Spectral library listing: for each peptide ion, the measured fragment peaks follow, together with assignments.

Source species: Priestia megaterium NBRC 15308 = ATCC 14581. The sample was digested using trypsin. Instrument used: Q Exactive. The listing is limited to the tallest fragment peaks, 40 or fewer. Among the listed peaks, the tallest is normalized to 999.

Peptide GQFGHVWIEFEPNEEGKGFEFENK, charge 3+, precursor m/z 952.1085
    (209.1389 124)
    (211.6163 107)
    (212.1025 474) [int PN]
    (226.1183 426)
    (231.1125 235)
    (244.1307 183) [y2-NH3+]
    (249.1229 230) [int EF-CO]
    (255.1485 138)
    (261.1564 577) [y2+]
    (272.1750 226)
    (277.1181 370) [int EF]
    (294.1548 178) [int GHV]
    (323.1349 157) [int EPN-H2O]
    (341.1479 396) [int EPN]
    (372.1875 233) [y3-H2O+]
    (390.1999 168) [y3+]
    (441.2216 107) [int FGHV]
    (470.1888 179) [int EPNE]
    (527.2338 416) [b5+]
    (537.2667 276) [y4+]
    (598.3090 222) [a6+]
    (609.2865 172) [b6-NH3+]
    (626.3028 993) [b6+]
    (648.3002 128) [y5-H2O+]
    (666.3179 242) [y5+]
    (762.8513 211) [y13++]
    (795.3662 213) [b7-NH3+]
    (812.3823 373) [b7+]
    (870.4005 628) [y7+]
    (925.4642 352) [b8+]
    (998.4777 138) [y8+]
    (1036.4896 104) [b9-H2O+]
    (1038.4619 156)
    (1054.5095 999) [b9+]
    (1177.0541 154)
    (1201.5752 247) [b10+]
    (1330.6121 215) [b11+]
    (1473.5801 136)
    (1524.6880 387) [y13+]
    (1525.7214 111)
Reliability: 0.99

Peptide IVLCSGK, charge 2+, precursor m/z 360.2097
    (84.0449 20)
    (84.0813 243) [imm(K-NH3)]
    (86.0969 546) [imm(L/I)]
    (87.0556 14)
    (101.0714 17)
    (103.0545 33)
    (104.0528 18)
    (120.0809 999)
    (129.1022 271) [y1-H2O+]
    (131.0900 14)
    (136.0755 29)
    (143.1178 33)
    (145.0973 34)
    (148.1162 37)
    (172.1525 26)
    (173.1277 21)
    (175.1187 51)
    (177.1024 25)
    (185.1646 223) [a2+]
    (186.1235 19) [y2-H2O+]
    (204.1341 30) [y2+]
    (209.0920 33)
    (213.1595 45) [b2+]
    (219.1490 361)
    (226.1182 68)
    (243.1454 49)
    (247.1438 63)
    (274.1870 15)
    (291.1660 69) [y3+]
    (306.1598 15)
    (325.9846 15)
    (339.1474 21)
    (342.0160 63)
    (356.1753 20)
    (357.1595 22)
    (374.1844 34)
    (473.2538 25)
    (489.2051 32)
    (507.2603 87) [y5+]
    (606.3187 15)
Reliability: 0.95